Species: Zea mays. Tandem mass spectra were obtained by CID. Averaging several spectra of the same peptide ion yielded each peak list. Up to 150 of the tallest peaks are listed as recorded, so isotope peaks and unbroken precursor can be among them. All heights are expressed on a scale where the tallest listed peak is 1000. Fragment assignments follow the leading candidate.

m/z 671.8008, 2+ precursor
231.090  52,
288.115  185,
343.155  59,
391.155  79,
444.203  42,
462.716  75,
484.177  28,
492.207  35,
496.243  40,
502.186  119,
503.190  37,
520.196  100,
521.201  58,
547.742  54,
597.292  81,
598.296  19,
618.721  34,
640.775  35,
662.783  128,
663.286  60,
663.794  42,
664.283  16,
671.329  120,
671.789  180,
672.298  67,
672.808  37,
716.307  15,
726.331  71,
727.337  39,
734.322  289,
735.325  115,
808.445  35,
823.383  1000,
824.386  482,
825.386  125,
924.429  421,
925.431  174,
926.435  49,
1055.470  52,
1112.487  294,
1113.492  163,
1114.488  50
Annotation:
y4	496.243
y5 +T	597.292
y6 +E	726.331
y7 +P	823.383
y8 +T	924.429
y8++	462.716
y9 +M	1055.470
y10 +G	1112.487
b2 +TE	231.090
b3 +G	288.115
b5 +MT	520.196
y10-H2O++	547.742
b5-H2O	502.186
a5	492.207
prec-H2O++	662.783
prec++	671.789
b5-H2O isotope	503.190
b5 isotope	521.201
y5 isotope	598.296
prec-H2O++ isotope	663.286
prec-H2O++ 2nd isotope	663.794
prec++ isotope	672.298
prec++ 2nd isotope	672.808
y6 isotope	727.337
y7 isotope	824.386
y7 2nd isotope	825.386
y8 isotope	925.431
y8 2nd isotope	926.435
y10 isotope	1113.492
y10 2nd isotope	1114.488
Assignment: TEGMTPETGTYR [secure, 99%]
Modifications: none; Formula: C55H87N15O22S; Theoretical neutral mass: 1341.5871 Da; Order not shown by the fragments: T1-E2, G9-R12